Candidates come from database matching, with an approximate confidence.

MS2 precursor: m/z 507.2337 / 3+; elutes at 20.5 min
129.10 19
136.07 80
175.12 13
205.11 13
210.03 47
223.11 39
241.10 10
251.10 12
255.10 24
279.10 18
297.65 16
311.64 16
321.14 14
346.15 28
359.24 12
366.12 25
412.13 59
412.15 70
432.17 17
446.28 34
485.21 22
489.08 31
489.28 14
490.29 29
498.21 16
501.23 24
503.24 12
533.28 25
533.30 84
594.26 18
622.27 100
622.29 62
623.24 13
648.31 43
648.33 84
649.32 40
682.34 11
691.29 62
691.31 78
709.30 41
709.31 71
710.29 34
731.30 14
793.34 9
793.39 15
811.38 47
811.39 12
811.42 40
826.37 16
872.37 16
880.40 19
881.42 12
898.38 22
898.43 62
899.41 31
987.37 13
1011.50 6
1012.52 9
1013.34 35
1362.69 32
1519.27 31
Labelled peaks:
175.12	y1
359.24	y3
446.28	y4
533.30	y5
648.33	y6
811.39	y7
898.43	y8
1011.50	y9
412.15	b4
255.10	b5++
622.27	b6
311.64	b6++
709.31	b7
872.37	b8
987.37	b9
793.39	y7-H2O
880.40	y8-H2O
881.42	y8-NH3
691.31	b7-H2O
346.15	b7-H2O++
485.21	b9-H2O++
501.23	precursor-H2O+++
223.11	SY-CO internal
251.10	SY internal
279.10	YD internal
366.12	SYD internal
136.07	imm Y
Possible sequences: {"HGC(+57.02)GPLSYDSSLAR": "high"}
PTMs: carbamidomethylation on C3; Chemical formula: C63H98N20O22S; Mass error: -6.1 ppm; Explained intensity: 51%; Cleavages seen: 9 of 13; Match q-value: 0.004; Protein match: SCP domain-containing protein (T265_01092, A0A075A0W6); Position in protein: 21-34; Organism: Opisthorchis viverrini; Observed mass: 1518.679 Da

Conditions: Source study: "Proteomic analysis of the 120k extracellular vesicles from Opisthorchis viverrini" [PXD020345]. The sample comes from Opisthorchis viverrini. Sample conditions: material: 120k extracellular vesicles from adult worm excretory/secretory products; medium: RPMI 1640 with 1% glucose; fraction: gel slice 5. Digest: trypsin. For these measurements the instrument was TripleTOF 6600.